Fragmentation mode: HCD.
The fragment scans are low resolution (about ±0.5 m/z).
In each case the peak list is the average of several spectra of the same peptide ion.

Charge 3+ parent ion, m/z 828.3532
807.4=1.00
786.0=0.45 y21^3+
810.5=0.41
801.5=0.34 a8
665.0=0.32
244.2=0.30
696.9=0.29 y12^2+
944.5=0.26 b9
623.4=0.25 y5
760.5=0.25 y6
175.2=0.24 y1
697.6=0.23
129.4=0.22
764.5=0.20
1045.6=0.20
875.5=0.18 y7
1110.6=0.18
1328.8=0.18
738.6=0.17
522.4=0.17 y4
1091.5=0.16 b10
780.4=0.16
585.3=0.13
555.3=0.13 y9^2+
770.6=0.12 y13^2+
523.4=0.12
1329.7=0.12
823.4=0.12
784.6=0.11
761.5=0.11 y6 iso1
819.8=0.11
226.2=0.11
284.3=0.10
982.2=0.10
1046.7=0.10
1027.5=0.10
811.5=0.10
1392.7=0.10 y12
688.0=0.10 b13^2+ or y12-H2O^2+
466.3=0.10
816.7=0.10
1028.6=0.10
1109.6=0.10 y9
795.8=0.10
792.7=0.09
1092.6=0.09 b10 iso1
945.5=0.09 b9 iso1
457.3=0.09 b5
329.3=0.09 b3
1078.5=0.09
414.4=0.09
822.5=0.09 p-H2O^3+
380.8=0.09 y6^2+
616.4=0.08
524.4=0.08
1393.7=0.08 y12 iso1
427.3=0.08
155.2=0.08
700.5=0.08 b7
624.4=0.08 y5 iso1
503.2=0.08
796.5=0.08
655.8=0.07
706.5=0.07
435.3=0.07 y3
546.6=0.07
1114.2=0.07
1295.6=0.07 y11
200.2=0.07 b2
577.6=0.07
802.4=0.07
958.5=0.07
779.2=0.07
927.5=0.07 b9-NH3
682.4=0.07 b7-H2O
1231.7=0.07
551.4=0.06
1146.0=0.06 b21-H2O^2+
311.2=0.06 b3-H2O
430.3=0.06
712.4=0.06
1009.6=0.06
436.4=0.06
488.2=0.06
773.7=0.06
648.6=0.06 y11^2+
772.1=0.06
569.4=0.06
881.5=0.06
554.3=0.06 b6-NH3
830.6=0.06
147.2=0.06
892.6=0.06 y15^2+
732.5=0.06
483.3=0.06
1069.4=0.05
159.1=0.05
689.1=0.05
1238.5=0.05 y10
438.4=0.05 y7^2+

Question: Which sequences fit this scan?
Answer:
1. KAEGANEEDM(+15.99)PGESM(+15.99)DHTSFIR (prob. 0.99)

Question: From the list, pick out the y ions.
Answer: y1, y3, y4, y5, y6, y7, y9, y10, y11, y12, y13, y15 and y21.